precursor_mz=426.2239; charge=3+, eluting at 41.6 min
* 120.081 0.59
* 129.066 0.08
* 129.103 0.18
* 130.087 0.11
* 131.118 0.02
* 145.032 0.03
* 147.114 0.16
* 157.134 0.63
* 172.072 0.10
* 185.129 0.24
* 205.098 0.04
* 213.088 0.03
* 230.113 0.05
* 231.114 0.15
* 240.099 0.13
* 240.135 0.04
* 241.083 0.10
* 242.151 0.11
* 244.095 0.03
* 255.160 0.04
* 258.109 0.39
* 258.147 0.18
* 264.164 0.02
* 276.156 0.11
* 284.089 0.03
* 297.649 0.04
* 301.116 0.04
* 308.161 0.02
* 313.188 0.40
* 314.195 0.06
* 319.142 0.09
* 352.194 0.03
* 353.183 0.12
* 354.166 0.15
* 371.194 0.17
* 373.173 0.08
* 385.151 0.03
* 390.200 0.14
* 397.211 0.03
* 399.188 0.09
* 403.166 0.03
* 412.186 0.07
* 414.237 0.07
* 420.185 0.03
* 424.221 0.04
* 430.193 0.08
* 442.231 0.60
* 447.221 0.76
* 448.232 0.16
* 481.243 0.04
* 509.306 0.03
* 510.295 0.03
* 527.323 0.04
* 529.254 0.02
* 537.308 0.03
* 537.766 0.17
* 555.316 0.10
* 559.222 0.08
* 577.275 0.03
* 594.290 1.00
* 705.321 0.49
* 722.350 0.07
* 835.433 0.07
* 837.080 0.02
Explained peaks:
147.114  y1
276.156  y2
390.200  y3
447.221  y4
594.290  y5
297.649  y5++
722.350  y6
835.433  y7
185.129  b2
313.188  b3
442.231  b4
555.316  b5
129.103  y1-H2O
130.087  y1-NH3
258.147  y2-H2O
373.173  y3-NH3
430.193  y4-NH3
705.321  y6-NH3
537.766  y9-H2O++
424.221  b4-H2O
537.308  b5-H2O
157.134  a2
414.237  a4
527.323  a5
172.072  GN internal
205.098  FG internal
230.113  QE-CO internal
240.099  QE-H2O internal
242.151  IQ internal
244.095  NE internal
258.109  QE internal
301.116  GNE internal
319.142  FGN internal
353.183  IQE-H2O internal
371.194  IQE internal
120.081  Imm-F
Proposed sequence: AIQELQFGNEK [0.99]
Calculated monoisotopic mass: 1275.6459 Da
Matched intensity: 84%
Cleavages seen: 9 of 10
Neutral mass: 1275.650 Da
Order taken from the database: A1-I2

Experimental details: Sample origin: Homo sapiens. The enzyme used for digestion was trypsin. Precursor fragmentation: HCD.